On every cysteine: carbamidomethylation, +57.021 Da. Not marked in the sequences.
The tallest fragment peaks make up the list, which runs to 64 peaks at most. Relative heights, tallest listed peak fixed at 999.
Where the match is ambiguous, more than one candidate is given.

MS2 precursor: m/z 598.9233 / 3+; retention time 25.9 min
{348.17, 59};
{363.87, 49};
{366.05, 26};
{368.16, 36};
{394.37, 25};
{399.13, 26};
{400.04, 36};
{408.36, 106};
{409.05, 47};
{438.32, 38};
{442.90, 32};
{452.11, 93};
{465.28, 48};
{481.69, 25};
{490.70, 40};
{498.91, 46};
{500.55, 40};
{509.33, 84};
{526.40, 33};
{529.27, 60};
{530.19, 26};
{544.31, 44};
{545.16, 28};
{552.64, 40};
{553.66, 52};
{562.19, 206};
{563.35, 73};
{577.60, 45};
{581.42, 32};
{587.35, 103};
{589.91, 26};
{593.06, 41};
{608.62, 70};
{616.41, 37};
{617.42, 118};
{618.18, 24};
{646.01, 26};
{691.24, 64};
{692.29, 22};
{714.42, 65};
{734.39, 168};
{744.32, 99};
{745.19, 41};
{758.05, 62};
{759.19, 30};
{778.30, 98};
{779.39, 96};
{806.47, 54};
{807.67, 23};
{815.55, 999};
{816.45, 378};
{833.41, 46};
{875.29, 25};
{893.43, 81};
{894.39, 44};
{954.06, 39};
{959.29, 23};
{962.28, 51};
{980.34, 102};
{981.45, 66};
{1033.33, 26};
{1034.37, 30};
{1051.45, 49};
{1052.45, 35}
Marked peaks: y3 = 368.16, y5 = 562.19, y6 = 691.24, y7 = 778.30, y8 = 893.43, y9 = 980.34, y9++ = 490.70, y10 = 1051.45, b5 = 529.27, b6 = 616.41, b7 = 744.32, b8++ = 408.36, b9++ = 452.11, b10++ = 509.33, b12++ = 617.42, b16++ = 815.55, b5 M+1 = 530.19, y5 M+1 = 563.35, y6 M+1 = 692.29, b7 M+1 = 745.19, y8 M+1 = 894.39, y9 M+1 = 981.45, y10 M+1 = 1052.45
Suggested sequence: RGVSESQASDSEGHSDF (prob. 0.99)
Modifications: none
Calculated monoisotopic mass: 1793.7452 Da
Explained intensity: 54%
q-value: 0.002
Termini: one end was not made by the enzyme
Residues the ladder does not order: R1-E5, G13-H14, S15-D16

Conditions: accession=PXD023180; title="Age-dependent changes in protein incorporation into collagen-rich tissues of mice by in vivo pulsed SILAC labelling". Sample from Mus musculus. Recorded for this sample: treatment: pulsed SILAC heavy lysine diet. The peptides come from proteins digested with trypsin. Peptides were fragmented with CID. Fragment m/z values are accurate only to about 0.5.